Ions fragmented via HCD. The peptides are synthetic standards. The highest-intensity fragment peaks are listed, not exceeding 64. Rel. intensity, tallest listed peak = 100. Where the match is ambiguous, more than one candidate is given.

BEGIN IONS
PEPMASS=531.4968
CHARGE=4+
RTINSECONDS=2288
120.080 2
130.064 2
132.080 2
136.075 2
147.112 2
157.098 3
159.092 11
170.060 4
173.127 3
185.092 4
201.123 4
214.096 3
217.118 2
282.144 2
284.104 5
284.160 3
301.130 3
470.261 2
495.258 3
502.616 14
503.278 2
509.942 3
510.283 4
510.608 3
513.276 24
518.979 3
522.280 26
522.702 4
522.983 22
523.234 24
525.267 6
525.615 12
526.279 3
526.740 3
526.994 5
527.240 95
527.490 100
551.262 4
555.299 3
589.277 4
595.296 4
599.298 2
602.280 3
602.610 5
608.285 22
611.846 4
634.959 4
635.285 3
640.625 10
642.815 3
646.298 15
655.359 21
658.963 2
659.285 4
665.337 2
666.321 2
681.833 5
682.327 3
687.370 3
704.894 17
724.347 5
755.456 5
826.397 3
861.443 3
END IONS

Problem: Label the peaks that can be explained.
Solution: 595.296 = y4; 599.298 = y9^2; 642.815 = y10^2 +S; 724.347 = y11^2 +Y; 826.397 = y13^2 +GF; 551.262 = y13^3; 589.277 = y14^3 +N; 608.285 = y15^3 +G; 646.298 = y16^3 +N; 301.130 = b2 +WN; 284.104 = b2-17; 526.994 = precursor-18^4; 527.240 = precursor-17^4; 120.080 = imm F; 136.075 = imm Y; 159.092 = imm W; 527.490 = precursor-17^4+i

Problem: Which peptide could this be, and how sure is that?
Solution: WNGNGFYSHQSLHAWYR
Chance of being right: 99%
Other contenders: none in contention

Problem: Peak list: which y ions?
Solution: y4, y9, y10, y11, y13, y14, y15 and y16.

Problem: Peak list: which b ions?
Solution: b2.